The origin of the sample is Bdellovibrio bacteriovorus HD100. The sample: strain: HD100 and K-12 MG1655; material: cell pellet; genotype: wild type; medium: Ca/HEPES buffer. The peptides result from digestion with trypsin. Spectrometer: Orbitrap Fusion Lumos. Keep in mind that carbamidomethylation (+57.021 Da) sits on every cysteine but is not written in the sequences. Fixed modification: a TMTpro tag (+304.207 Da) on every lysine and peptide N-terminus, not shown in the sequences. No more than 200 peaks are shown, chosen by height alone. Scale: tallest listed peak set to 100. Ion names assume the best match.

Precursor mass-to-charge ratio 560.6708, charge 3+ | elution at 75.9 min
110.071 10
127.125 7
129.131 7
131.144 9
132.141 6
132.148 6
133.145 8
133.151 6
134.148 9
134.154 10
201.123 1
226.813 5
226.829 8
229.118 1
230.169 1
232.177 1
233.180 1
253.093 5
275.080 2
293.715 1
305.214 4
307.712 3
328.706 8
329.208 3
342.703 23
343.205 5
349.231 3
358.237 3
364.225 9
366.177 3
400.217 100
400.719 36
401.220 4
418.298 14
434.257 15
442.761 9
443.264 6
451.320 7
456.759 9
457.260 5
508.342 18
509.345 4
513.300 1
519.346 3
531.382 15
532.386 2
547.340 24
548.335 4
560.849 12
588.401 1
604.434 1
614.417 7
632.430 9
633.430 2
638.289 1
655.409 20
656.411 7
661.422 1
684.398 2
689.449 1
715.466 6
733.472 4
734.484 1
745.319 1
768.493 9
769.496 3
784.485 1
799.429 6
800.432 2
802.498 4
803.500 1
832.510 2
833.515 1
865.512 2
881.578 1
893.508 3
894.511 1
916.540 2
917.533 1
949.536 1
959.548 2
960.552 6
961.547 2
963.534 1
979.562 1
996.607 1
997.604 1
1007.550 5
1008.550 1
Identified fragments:
m/z 110.071: H immonium
m/z 127.125: reporter
m/z 129.131: reporter
m/z 131.144: reporter
m/z 132.141: reporter
m/z 132.148: reporter
m/z 133.145: reporter
m/z 133.151: reporter
m/z 134.148: reporter
m/z 134.154: reporter
m/z 201.123: internal-DI-CO
m/z 229.118: internal-DI
m/z 253.093: internal-HD
m/z 305.214: intact tag
m/z 342.703: b3(2+)
m/z 343.205: b3(2+)+i
m/z 366.177: internal-IHD
m/z 400.217: b4(2+)
m/z 400.719: b4(2+)+i
m/z 401.220: b4(2+)+2i
m/z 434.257: b1
m/z 451.320: y1
m/z 456.759: b5(2+)
m/z 457.260: b5(2+)+i
m/z 508.342: y2
m/z 509.345: y2+i
m/z 513.300: b6(2+)
m/z 519.346: a2
m/z 547.340: b2
m/z 655.409: y3
m/z 656.411: y3+i
m/z 684.398: b3
m/z 768.493: y4
m/z 769.496: y4+i
m/z 799.429: b4
m/z 800.432: b4+i
m/z 881.578: y5
m/z 996.607: y6
m/z 997.604: y6+i
Plausible peptides:
1) EIHDILFGK: confident, 99%
PTMs: only the fixed ones | Elemental formula: C66[13C]14H128N14[15N]4O20 | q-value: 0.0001 | Source protein: Microcin C7 self-immunity protein (mccF, Q6MLQ7) | Residues: 146-154 | Stretches of unproven order: none